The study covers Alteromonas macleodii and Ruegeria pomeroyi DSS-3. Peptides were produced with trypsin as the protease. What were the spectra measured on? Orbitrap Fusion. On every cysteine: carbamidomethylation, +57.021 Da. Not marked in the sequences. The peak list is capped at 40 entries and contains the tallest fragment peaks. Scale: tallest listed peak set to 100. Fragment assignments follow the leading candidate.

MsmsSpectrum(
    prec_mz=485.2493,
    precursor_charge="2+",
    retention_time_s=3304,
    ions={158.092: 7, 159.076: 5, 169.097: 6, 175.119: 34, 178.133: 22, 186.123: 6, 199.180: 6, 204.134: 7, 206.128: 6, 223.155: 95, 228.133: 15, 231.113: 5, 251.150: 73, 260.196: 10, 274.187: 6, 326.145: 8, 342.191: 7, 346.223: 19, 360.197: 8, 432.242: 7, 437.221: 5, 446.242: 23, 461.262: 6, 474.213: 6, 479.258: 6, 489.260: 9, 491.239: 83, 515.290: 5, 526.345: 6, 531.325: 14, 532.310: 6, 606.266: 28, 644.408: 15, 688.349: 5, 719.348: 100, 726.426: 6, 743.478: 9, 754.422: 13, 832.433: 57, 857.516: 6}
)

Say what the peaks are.
175.119 is y1 +R; 360.197 is y3 +GQ; 491.239 is y4 +M; 606.266 is y5 +D; 719.348 is y6 +L; 832.433 is y7 +L; 251.150 is b2 +HL; 479.258 is b4 +LD; 158.092 is y1-NH3; 474.213 is y4-NH3; 346.223 is b3-H2O; 223.155 is a2

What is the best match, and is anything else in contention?
HLLDMGQR
Match probability: 99%

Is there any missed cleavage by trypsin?
No missed sites.

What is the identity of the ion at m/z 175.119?
The peak at m/z 175.119 is the ion y1, which here means the last residue (R), charge 1+.